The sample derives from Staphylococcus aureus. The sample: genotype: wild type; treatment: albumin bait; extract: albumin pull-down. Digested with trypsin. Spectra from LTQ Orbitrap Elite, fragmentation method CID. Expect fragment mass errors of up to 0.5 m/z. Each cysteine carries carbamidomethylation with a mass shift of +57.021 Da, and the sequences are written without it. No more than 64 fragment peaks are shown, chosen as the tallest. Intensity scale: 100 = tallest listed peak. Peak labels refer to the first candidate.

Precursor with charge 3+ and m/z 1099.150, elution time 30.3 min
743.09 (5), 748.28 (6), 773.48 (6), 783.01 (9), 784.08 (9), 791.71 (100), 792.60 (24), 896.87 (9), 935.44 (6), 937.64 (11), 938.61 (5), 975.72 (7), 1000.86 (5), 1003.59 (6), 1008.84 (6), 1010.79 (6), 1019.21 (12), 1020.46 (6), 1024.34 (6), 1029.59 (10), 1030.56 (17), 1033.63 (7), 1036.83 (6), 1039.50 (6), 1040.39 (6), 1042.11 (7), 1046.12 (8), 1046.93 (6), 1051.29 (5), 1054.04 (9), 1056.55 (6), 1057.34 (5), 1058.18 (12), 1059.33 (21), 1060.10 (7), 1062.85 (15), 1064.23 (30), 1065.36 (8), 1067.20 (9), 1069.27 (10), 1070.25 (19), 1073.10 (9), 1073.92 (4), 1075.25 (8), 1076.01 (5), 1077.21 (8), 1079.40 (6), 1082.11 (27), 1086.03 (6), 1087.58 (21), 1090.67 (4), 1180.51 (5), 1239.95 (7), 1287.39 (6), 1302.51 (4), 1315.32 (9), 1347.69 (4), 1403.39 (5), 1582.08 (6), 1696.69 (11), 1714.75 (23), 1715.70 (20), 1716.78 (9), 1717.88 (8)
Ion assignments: none made
Match: not identified
Observed mass: 3294.428 Da